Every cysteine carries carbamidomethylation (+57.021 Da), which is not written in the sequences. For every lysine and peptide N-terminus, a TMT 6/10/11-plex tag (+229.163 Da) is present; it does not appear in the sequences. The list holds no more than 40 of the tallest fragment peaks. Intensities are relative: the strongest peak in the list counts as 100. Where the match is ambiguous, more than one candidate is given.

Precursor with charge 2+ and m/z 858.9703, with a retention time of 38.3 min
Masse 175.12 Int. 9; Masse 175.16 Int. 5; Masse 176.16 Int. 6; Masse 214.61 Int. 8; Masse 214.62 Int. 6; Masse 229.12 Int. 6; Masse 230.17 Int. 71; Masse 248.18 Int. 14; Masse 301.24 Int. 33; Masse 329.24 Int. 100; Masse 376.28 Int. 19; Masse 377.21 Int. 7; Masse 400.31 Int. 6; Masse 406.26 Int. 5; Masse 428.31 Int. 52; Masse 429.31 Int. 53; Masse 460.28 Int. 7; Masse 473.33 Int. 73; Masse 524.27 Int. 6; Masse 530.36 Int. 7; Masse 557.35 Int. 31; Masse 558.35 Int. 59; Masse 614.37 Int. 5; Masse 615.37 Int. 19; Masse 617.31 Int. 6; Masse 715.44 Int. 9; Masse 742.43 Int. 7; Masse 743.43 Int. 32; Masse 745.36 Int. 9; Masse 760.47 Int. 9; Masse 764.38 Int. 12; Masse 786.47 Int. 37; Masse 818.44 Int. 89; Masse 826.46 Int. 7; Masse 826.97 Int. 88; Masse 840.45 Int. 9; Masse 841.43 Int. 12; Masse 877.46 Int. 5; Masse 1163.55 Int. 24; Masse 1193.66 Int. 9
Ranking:
  M[Oxidation]FPVYETVEK, 0.90
Mods: oxidation on M1; Elemental formula: C74[13C]8H127N13[15N]2O22S; Monoisotopic mass: 1715.9210 Da; Precursor mass error: +2.9 ppm; Intensity explained: 21%; Cleavages seen: 3 of 9; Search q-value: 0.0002; From protein: Anti-sigma factor antagonist (DQK91_01425, A0A6P1ZM65); Protein positions: 140-149; Organism: Oceanidesulfovibrio marinus; Observed mass: 1715.926 Da; Order not shown by the fragments: P3-E9
Peak labels: [(230.17, "tag ion"), (376.28, "y1"), (377.21, "b1"), (460.28, "b2-64"), (524.27, "b2"), (826.97, "prec-64^2"), (1193.66, "y8")]

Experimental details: Sample species: Oceanidesulfovibrio marinus. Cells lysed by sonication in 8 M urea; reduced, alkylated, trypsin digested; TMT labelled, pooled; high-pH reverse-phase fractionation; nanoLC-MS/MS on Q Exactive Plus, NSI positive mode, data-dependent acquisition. Conditions of this sample: run type: fraction series; strain: CS1; material: cells. The digestion used trypsin. Data were collected with HCD fragmentation on Q Exactive Plus.